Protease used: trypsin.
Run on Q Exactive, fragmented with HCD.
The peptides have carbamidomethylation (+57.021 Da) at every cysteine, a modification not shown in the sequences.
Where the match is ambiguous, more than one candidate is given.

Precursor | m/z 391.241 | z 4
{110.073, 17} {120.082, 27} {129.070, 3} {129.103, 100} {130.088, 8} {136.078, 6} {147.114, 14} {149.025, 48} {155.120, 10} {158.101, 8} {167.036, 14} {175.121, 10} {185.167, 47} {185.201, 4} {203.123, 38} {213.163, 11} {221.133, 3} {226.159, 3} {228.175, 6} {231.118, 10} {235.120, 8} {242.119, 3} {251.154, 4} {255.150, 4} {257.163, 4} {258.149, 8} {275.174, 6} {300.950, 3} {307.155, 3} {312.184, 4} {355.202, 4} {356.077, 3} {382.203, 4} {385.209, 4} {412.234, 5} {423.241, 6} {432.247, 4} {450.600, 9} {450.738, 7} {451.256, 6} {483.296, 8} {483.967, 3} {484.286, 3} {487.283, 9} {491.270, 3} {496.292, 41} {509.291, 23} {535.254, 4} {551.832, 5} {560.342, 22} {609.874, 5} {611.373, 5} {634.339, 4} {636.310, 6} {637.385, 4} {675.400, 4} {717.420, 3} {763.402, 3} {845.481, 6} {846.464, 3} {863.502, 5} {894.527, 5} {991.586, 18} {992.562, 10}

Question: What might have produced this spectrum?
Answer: LVMVKPGSIKPHQK [99%]

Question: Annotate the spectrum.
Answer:
129.103 → y1-H2O
185.167 → a2
496.292 → y9²⁺
509.291 → y4
560.342 → y10²⁺
991.586 → y9
110.073 → Imm-H
147.114 → y1
213.163 → b2
487.283 → y9-H2O²⁺
450.600 → y12³⁺
258.149 → y2-NH3
130.088 → y1-NH3
483.296 → int(PGSIK)
275.174 → y2
551.832 → y10-NH3²⁺
412.234 → y3
609.874 → y11²⁺
894.527 → y8
257.163 → y2-H2O
355.202 → int(PGSI)
637.385 → y5
255.150 → y4²⁺
675.400 → y12²⁺
242.119 → int(PGS)

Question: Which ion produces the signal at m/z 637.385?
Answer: Ion: y5. m/z: 637.385. Corresponds to the last 5 residues (KPHQK), charge 1+.